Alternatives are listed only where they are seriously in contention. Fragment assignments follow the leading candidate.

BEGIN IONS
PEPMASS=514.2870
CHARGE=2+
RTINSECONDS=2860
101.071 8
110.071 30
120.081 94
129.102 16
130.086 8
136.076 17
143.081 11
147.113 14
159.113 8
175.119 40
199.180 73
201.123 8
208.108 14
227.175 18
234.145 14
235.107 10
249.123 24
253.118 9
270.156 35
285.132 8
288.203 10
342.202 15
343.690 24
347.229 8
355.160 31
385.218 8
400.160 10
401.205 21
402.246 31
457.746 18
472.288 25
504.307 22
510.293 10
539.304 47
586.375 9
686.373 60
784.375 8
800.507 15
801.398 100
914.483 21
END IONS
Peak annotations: y(1) +R 175.119, y(2) +I 288.203, y(3) +N 402.246, y(4) +H 539.304, y(4)^2 270.156, y(5) +F 686.373, y(5)^2 343.690, y(6) +D 801.398, y(6)^2 401.205, y(7) +L 914.483, y(7)^2 457.746, b(2) +LL 227.175, b(3) +D 342.202, y(3)-NH3 385.218, y(6)-NH3 784.375, a(2) 199.180, internal FH 285.132, internal DFH 400.160, immonium H 110.071, immonium F 120.081
First choice: LLDFHNIR (99%)
PTMs: none; Chemical formula: C47H74N14O12; Calculated monoisotopic mass: 1026.5611 Da; Precursor error: -1.6 ppm; Explained intensity: 71%; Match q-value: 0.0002; Protein match: Small ribosomal subunit protein eS17 (RpS17, P17704); Location: 108-115; Organism: Drosophila melanogaster; Precursor neutral mass: 1026.559 Da

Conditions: The sample originates from Drosophila melanogaster. The peptides come from proteins digested with trypsin. Fragment spectra were generated by HCD and measured on Q Exactive.